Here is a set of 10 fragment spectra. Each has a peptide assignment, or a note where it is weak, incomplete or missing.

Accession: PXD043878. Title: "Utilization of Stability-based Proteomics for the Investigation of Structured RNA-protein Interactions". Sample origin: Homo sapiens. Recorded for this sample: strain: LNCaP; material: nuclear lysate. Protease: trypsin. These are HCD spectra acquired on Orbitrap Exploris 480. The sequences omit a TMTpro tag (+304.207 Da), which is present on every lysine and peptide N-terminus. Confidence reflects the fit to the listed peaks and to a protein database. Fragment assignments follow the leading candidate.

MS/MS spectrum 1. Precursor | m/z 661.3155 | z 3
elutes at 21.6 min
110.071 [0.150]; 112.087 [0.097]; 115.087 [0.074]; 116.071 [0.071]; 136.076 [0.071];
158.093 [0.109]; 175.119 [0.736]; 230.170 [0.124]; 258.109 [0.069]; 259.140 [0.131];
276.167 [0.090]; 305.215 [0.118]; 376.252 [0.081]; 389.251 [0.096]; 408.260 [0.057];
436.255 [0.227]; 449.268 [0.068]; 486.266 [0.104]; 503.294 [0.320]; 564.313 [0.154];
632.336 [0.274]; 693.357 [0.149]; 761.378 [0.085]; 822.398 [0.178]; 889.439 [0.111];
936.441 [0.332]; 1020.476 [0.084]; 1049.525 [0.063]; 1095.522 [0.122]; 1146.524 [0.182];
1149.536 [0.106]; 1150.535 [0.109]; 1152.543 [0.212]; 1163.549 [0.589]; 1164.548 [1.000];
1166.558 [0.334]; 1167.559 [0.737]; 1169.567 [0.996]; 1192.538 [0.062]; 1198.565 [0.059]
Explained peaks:
mz,ion
175.12,y1 +R
376.25,b1 +A
158.09,y1-NH3
110.07,immonium H
112.09,immonium R-NH3
136.08,immonium Y
305.22,intact tag
Peptide: ATQGEQDNYEMHVR (0.60)

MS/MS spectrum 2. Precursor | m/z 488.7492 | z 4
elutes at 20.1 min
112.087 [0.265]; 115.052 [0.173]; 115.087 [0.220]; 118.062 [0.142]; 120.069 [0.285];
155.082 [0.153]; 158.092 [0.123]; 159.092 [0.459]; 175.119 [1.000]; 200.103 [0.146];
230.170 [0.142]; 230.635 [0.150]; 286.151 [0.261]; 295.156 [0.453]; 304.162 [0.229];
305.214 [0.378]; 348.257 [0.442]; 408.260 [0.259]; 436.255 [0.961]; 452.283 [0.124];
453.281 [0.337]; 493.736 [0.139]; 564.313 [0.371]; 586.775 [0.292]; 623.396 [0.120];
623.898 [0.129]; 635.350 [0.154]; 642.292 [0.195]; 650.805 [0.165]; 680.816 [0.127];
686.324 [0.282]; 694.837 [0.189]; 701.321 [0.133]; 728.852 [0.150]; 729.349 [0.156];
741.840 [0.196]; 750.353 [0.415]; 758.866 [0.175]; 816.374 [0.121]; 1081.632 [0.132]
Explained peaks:
mz,ion
175.12,y1 +R
304.16,y2 +E
230.64,y3 2+ +R
295.16,y4 2+ +E
694.84,y10 2+
758.87,y11 2+ +Q
436.26,b1 +M
564.31,b2 +Q
635.35,b3 +A
158.09,y1-NH3
286.15,y2-H2O
701.32,y5-NH3
493.74,y7-NH3 2+
586.78,y8-NH3 2+
650.81,y9-NH3 2+
686.32,y10-NH3 2+
750.35,y11-NH3 2+
408.26,a1
200.10,internal QA
112.09,immonium R-NH3
159.09,immonium W
305.21,intact tag
Peptide: MQAQWEREERER (0.99)
Theoretical neutral mass: 1950.9655 Da
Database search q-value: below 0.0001
Taxon: Homo sapiens
Residues whose order the peaks leave open: Q4-E8

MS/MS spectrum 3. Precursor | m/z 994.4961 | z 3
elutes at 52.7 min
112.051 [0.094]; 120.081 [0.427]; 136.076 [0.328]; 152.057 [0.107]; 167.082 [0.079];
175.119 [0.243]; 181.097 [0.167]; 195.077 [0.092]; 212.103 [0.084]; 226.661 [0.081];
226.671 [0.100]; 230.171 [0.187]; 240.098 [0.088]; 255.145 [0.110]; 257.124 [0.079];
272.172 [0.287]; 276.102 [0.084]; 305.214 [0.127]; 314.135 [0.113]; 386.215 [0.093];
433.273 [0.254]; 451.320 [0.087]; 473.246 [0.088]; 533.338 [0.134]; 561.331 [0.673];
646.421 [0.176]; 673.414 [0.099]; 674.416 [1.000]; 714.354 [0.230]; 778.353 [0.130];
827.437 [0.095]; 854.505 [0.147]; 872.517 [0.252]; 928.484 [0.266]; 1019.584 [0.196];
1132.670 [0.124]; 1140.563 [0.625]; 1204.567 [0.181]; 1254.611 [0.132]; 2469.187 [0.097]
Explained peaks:
mz,ion
175.12,y1 +R
272.17,y2 +P
386.22,y3 +N
473.25,y4 +S
778.35,y7 +SAM[Oxidation]
1204.57,y11
433.27,b1 +Q
561.33,b2 +Q
674.42,b3 +L
872.52,b5 +PT
1019.58,b6 +F
1132.67,b7 +L
255.15,y2-NH3
714.35,y7-CH4SO
827.44,y8-CH4SO
928.48,y9-CH4SO
1140.56,y11-CH4SO
1254.61,y12-CH4SO
854.51,b5-H2O
533.34,a2
646.42,a3
212.10,internal NP
257.12,internal QQ
276.10,internal QM[Oxidation]
314.14,internal PDT
120.08,immonium F
305.21,intact tag
Peptide: QQLPTFLQQM[Oxidation]QNPDTLSAM[Oxidation]SNPR (0.99)
Theoretical neutral mass: 2980.4707 Da
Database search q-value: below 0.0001
Taxon: Homo sapiens
Residues whose order the peaks leave open: P4-T5, Q8-N12, P13-L16, S17-M19

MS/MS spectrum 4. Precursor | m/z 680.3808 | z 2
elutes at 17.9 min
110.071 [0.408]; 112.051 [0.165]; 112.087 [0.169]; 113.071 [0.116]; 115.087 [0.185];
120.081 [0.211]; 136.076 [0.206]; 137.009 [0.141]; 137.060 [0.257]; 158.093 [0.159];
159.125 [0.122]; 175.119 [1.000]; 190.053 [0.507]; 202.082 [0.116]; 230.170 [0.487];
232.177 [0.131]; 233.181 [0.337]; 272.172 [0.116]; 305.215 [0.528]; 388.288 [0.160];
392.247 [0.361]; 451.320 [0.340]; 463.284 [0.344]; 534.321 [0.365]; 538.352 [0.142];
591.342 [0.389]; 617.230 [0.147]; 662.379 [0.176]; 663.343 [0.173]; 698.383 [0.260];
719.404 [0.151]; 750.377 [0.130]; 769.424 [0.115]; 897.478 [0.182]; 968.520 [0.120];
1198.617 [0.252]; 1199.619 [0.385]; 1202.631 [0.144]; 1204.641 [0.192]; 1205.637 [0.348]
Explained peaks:
mz,ion
451.32,y1 +K
538.35,y2 +S
698.38,y4 +GC
769.42,y5 +A
897.48,y7 +AG
968.52,y8 +A
392.25,b1 +S
463.28,b2 +A
534.32,b3 +A
591.34,b4 +G
662.38,b5 +A
719.40,b6 +G
305.22,intact tag
Peptide: SAAGAGCSK (0.99)
Theoretical neutral mass: 1358.7473 Da
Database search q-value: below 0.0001
Taxon: Homo sapiens
Residues whose order the peaks leave open: none

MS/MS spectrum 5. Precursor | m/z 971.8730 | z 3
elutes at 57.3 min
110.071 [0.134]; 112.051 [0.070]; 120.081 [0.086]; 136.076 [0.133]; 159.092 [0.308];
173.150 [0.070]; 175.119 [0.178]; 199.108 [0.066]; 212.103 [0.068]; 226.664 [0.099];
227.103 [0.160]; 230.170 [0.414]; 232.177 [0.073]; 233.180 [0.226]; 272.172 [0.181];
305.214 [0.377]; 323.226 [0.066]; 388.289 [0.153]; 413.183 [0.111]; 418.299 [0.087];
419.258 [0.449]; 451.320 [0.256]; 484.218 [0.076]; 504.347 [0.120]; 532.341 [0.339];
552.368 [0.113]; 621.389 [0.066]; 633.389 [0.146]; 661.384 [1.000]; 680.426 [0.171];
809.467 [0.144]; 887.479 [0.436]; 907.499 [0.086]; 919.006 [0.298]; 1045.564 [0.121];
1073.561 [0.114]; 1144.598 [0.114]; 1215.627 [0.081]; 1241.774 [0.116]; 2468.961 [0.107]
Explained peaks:
mz,ion
451.32,y1 +K
552.37,y2 +T
680.43,y3 +Q
809.47,y4 +E
1241.77,y5 +K
621.39,y5 2+
419.26,b1 +N
532.34,b2 +L
661.38,b3 +E
887.48,b5 +PE
1073.56,b6 +W
1144.60,b7 +A
1215.63,b8 +A
504.35,a2
633.39,a3
1045.56,a6
199.11,internal EP-CO
227.10,internal EP
413.18,internal PEW
484.22,internal PEWA
159.09,immonium W
305.21,intact tag
Peptide: NLEPEWAAAASEVKEQTK (0.99)
Theoretical neutral mass: 2912.6065 Da
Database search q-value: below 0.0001
Taxon: Homo sapiens
Residues whose order the peaks leave open: P4-E5, A9-V13

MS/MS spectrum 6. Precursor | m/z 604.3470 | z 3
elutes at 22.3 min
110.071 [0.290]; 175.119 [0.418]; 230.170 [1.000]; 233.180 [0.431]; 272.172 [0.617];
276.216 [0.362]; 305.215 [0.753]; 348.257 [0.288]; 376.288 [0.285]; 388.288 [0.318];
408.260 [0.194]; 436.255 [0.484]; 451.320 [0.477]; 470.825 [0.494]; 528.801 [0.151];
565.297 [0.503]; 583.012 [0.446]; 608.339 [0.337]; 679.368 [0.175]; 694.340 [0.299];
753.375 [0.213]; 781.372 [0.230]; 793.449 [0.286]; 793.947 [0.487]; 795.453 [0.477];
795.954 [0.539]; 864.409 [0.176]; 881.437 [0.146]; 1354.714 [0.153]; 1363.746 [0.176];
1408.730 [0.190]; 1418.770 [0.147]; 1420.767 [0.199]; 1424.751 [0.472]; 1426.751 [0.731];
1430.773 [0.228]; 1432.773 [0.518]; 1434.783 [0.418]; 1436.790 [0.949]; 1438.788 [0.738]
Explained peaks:
mz,ion
451.32,y1 +K
436.26,b1 +M
565.30,b2 +E
694.34,b3 +E
781.37,b4 +S
864.41,b5-CH4SO
408.26,a1
753.38,a4
583.01,precursor-CH4SO 3+
305.22,intact tag
Peptide: MEESM[Oxidation]KK (0.90)
Theoretical neutral mass: 1810.0150 Da
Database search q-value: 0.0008
Taxon: Homo sapiens
Residues whose order the peaks leave open: M5-K6

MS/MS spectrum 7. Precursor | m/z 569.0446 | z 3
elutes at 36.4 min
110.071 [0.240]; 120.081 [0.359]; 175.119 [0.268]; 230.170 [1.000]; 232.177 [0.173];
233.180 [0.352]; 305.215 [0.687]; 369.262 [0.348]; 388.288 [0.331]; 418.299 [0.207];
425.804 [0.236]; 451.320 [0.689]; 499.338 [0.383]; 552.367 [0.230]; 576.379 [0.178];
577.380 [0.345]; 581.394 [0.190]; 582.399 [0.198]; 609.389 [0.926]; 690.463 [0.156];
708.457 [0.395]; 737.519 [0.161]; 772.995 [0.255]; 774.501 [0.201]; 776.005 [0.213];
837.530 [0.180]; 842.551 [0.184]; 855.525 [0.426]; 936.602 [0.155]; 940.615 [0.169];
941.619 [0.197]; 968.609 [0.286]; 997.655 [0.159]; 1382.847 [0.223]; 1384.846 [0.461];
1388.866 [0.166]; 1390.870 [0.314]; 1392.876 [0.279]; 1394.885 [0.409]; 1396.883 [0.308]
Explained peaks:
mz,ion
451.32,y1 +K
552.37,y2 +T
609.39,y3 +G
708.46,y4 +V
855.53,y5 +F
968.61,y6 +I
737.52,b1 +K
369.26,b1 2+
425.80,b2 2+ +I
499.34,b3 2+ +F
577.38,b5 2+ +VG
120.08,immonium F
305.22,intact tag
Peptide: KIFVGTK (0.99)
Theoretical neutral mass: 1704.1120 Da
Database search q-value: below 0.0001
Taxon: Homo sapiens
Residues whose order the peaks leave open: none

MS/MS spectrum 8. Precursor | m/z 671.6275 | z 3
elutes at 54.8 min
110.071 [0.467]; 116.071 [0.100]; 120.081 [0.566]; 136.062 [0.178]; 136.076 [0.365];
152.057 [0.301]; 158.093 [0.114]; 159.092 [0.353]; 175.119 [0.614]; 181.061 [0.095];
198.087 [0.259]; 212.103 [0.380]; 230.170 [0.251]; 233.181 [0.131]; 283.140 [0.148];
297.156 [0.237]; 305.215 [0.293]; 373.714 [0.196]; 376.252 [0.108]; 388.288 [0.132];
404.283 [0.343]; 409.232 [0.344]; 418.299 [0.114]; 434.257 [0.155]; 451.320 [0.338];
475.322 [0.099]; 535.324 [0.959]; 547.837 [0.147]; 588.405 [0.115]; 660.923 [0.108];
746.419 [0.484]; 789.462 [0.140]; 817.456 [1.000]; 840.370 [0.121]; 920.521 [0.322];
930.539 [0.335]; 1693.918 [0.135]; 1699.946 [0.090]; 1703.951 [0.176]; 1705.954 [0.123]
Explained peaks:
mz,ion
175.12,y1 +R
376.25,b1 +A
840.37,b5
158.09,y1-NH3
120.08,immonium F
136.08,immonium Y
159.09,immonium W
305.22,intact tag
Peptide: AM[Oxidation]DSDWFAENYMGR (0.60)

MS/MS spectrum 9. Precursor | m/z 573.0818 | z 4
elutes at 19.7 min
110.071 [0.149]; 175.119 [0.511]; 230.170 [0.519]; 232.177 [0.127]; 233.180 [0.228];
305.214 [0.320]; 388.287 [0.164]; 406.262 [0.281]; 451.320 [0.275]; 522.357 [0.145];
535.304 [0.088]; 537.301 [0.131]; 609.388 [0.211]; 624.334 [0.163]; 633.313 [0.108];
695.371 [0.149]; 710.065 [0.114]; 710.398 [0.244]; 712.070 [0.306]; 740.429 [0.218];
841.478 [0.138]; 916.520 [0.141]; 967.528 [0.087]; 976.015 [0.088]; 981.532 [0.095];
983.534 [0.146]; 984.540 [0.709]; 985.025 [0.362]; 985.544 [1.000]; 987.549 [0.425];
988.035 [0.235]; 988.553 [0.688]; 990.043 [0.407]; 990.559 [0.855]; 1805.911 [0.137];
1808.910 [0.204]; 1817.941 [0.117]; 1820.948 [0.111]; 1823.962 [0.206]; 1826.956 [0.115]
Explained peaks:
mz,ion
175.12,y1 +R
633.31,y5
406.26,b1 +T
535.30,b2 +E
305.21,intact tag
Peptide: TEGAEKKQQMAR (0.90)
Theoretical neutral mass: 2288.3092 Da
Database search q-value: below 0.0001
Taxon: Homo sapiens
Residues whose order the peaks leave open: G3-K7, Q8-A11

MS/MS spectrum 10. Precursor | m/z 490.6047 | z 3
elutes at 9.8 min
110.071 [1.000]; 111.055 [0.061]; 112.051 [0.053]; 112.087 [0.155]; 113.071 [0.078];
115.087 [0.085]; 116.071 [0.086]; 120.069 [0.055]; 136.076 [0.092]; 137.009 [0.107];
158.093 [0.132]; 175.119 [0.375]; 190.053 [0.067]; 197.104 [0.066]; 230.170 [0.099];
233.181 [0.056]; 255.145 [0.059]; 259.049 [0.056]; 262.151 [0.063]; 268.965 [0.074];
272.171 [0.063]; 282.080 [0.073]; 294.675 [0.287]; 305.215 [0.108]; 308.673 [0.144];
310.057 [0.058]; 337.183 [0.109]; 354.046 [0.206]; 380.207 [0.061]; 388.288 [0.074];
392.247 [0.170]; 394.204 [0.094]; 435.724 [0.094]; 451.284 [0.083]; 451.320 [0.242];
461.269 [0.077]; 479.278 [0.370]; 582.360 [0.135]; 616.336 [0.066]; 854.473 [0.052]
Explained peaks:
mz,ion
451.32,y1 +K
582.36,y2 +M
854.47,y5 +GNT
392.25,b1 +S
479.28,b2 +S
616.34,b3 +H
308.67,b3 2+
337.18,b4 2+ +G
394.20,b5 2+ +N
461.27,b2-H2O
435.72,b6-H2O 2+
451.28,a2
110.07,immonium H
305.22,intact tag
Peptide: SSHGNTMK (0.99)
Theoretical neutral mass: 1468.7953 Da
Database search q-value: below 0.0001
Taxon: Homo sapiens
Residues whose order the peaks leave open: none